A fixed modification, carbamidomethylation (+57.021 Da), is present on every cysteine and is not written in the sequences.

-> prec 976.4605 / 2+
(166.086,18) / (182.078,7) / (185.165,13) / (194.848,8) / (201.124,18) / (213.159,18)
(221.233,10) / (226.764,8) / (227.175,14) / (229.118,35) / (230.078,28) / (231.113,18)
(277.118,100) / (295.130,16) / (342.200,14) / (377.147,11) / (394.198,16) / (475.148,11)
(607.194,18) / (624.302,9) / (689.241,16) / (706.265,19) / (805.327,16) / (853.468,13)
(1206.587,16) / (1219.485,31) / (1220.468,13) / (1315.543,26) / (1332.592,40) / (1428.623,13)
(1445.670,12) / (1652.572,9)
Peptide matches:
#1 DNFDDVVNNADIILVEF, high, 99%
PTMs: none | Calculated monoisotopic mass: 1950.9211 Da | Bonds covered: 11 of 16 | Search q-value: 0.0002 | Measured neutral mass: 1950.906 Da | Termini: one end was not made by the enzyme
Fragment matches:
166.086 → y1+
295.130 → y2+
394.198 → y3+
230.078 → b2+
377.147 → b3+
607.194 → b5+
706.265 → b6+
805.327 → b7+
1219.485 → b11+
1332.592 → b12+
1445.670 → b13+
277.118 → y2-H2O+
475.148 → b4-NH3+
689.241 → b6-NH3+
1315.543 → b12-NH3+
1428.623 → b13-NH3+
185.165 → internal-LV-CO
201.124 → internal-DI-CO
213.159 → internal-LV
227.175 → internal-II
229.118 → internal-DI
342.200 → internal-DII

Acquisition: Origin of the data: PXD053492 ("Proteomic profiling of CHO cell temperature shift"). The biological material was derived from Cricetulus griseus. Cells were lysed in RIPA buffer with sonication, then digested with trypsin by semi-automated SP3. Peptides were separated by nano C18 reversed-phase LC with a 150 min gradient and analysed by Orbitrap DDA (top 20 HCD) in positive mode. Sample details: strain: CHO-K1 (monoclonal antibody producing); material: cells; medium: SFM-II; treatment: temperature shift to 31 °C. Protein digestion was performed with trypsin. MS2 spectra: HCD, acquired on Orbitrap Eclipse.